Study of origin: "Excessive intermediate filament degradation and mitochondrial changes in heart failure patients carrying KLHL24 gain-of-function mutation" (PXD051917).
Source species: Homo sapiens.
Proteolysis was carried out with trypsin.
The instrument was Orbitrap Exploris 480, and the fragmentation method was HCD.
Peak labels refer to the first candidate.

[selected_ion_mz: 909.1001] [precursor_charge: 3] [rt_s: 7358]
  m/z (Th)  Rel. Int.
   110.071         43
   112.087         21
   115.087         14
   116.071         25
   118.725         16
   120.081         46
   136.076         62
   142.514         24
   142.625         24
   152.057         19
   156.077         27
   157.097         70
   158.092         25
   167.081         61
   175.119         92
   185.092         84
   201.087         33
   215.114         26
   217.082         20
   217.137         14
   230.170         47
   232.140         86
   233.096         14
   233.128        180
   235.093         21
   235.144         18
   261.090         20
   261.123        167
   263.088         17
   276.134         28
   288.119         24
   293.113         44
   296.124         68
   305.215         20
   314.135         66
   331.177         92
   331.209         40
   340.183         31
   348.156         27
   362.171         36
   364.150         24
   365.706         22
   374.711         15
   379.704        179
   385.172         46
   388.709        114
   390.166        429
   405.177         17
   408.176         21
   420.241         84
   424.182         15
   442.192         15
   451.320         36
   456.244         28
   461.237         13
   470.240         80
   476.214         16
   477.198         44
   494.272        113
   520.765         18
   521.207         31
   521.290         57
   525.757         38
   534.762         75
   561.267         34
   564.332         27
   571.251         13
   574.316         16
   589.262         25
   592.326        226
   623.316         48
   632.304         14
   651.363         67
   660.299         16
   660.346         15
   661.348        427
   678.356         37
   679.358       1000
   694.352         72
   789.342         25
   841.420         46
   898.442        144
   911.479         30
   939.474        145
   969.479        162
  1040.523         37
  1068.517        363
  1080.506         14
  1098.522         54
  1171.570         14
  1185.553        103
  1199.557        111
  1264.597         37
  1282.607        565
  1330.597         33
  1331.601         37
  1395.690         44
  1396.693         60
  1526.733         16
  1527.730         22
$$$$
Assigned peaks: 112.087: immonium R-17, 120.081: immonium F, 136.076: immonium Y, 157.097: int VG, 158.092: y1-17, 167.081: int SP-18, 175.119: y1, 185.092: int SP, 201.087: int EA, 215.114: y2-17, 217.082: int SE, 232.140: y2, 233.096: int EM-28, 233.128: int PY-28, 235.093: int MM-28, 261.090: int EM, 261.123: int PY, 263.088: int MM, 276.134: int AGF, 288.119: int SEA, 293.113: int YE, 296.124: int PSE-18, 305.215: whole tag, 314.135: int PSE, 331.209: y3, 348.156: int SPY, 364.150: int AEY, 385.172: int PSEA, 390.166: int PYE, 405.177: int EAGF, 420.241: b1, 442.192: int PSEAG, 477.198: int SPYE, 494.272: y4, 521.207: int PYEM, 521.290: b2, 564.332: a3, 574.316: b3-18, 589.262: int PSEAGF, 592.326: b3, 623.316: y5, 651.363: a4, 661.348: b4-18, 679.358: b4, 694.352: y6, 841.420: y7, 898.442: y8, 911.479: a6, 939.474: b6, 969.479: y9, 1040.523: a7, 1068.517: b7, 1080.506: y10-18, 1098.522: y10, 1171.570: a8, 1185.553: y11, 1199.557: b8, 1264.597: y12-18, 1282.607: y12, 1330.597: b9, 1331.601: b9 M+1, 1395.690: y13, 1396.693: y13 M+1, 1526.733: y14, 1527.730: y14 M+1
Peptide call: [TMTpro]-DTASPYEMMLPSEAGFAEYVGR
Probability correct: 99%
PTMs: a TMTpro tag on the N-terminus
Molecular formula: C114[13C]7H182N26[15N]2O39S2
Calculated mass: 2724.2736 Da
Matched intensity: 83%
From protein: Thiosulfate sulfurtransferase (TST, Q16762)